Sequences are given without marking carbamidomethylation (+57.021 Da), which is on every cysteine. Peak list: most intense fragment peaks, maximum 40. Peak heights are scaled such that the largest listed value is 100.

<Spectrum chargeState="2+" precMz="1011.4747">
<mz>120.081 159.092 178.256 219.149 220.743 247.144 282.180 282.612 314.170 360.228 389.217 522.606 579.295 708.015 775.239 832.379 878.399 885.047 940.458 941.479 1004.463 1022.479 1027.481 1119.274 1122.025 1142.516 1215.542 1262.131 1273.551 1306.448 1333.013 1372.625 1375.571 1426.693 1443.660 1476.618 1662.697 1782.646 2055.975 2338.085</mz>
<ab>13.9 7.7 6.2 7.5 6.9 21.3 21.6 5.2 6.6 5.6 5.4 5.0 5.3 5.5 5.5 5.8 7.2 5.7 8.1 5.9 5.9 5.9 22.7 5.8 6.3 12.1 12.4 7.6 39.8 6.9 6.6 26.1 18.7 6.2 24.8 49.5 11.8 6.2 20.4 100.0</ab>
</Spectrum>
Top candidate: FFGNLAVMDSPQQICER[Label:13C(6)15N(4)]
Reliability: high
PTMs: a heavy SILAC label on R17; Formula: C81[13C]6H134N20[15N]4O27S2; Theoretical neutral mass: 2020.9374 Da; Precursor mass error: -1.3 ppm; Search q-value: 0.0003; Measured neutral mass: 2020.935 Da
Annotation: 120.08 = imm(F); 314.17 = y(2); 579.30 = b(5); 940.46 = y(7); 1027.48 = y(8); 1142.52 = y(9); 1273.55 = y(10); 1372.63 = y(11); 1443.66 = y(12)

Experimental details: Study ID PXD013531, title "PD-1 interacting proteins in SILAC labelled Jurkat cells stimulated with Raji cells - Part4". The sample originates from Homo sapiens. Recorded for this sample: strain: Jurkat T cells with heavy-labelled Raji B cells; material: PD-1-OST affinity-purified complexes from cell lysate; extract: Strep-Tactin affinity purification. Proteins were subjected to digestion with trypsin. Instrument of acquisition: Orbitrap Fusion Lumos. The peak lists were processed by MaxQuant, which moves fragments of known charge to their 1+ m/z.